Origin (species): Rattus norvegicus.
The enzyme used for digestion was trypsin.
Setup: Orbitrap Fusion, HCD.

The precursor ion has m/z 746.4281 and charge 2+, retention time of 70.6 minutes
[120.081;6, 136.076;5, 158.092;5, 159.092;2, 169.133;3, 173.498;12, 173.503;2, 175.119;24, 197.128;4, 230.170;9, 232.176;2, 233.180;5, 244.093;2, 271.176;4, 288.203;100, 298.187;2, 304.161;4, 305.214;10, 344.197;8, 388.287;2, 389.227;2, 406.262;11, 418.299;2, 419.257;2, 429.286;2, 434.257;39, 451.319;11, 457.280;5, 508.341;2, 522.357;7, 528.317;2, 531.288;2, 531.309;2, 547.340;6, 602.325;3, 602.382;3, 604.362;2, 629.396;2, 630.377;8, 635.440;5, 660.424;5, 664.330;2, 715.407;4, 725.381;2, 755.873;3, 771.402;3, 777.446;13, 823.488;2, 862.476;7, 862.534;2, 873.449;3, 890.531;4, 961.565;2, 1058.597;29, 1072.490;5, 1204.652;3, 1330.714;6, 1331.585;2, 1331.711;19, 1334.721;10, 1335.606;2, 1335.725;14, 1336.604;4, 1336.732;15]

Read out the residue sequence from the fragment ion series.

Precursor at m/z 746.4281 and 2+, hence neutral mass 1490.842 Da.

y fragments, read from the C-terminus, starting with one water and one proton (19.018):
y1 175.119: +156.101 = R
y2 288.203: +113.084 = L/I
y? 531.288: +243.085 = maybe D + Q, or E + N, or G + W; order not shown
y? 602.325: +71.037 = A
y? 715.407: +113.082 = L/I
y? 862.476: +147.069 = F
y? 1058.597: +196.121 = maybe P + V; order not shown
Delta mass, final y ion to intact peptide (MH+): 433.25 = E with the terminal +304.21

Start at 1.007 (a proton) and follow the b series from the N-terminus:
b1 434.257: +433.250 = E with the terminal +304.21
b2 531.309: +97.052 = P
b3 630.377: +99.068 = V
b4 777.446: +147.069 = F
b5 890.531: +113.085 = L/I
b6 961.565: +71.034 = A
b? 1204.652: +243.087 = maybe D + Q, or E + N, or G + W; order not shown
Remainder from the last b ion to MH+ minus water: 269.19 = maybe L/I + R; order not shown

From these steps alone: [TMTpro]-EPVFLA<243.087>LR. Any L could be I.

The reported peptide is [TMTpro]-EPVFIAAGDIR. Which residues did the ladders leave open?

Gap 243.087 -> AGD (243.086)
The peptide's calculated mass is 1490.842 Da.

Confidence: 99%
Peak annotations: y1 +R 175.119, y2 +I 288.203, y5 +AGD 531.288, y6 +A 602.325, y7 +I 715.407, y8 +F 862.476, y10 +PV 1058.597, b1 +[TMTpro]-E 434.257, b2 +P 531.309, b3 +V 630.377, b4 +F 777.446, b5 +I 890.531, b6 +A 961.565, b9 +AGD 1204.652, y1-17 158.092, y2-17 271.176, a1 406.262, a3 602.382, a5 862.534, internal PV-28 169.133, internal PV 197.128, internal AGD 244.093, internal PVF 344.197, internal PVFI 457.280, internal PVFIA 528.317, Imm-F 120.081, cleaved tag 305.214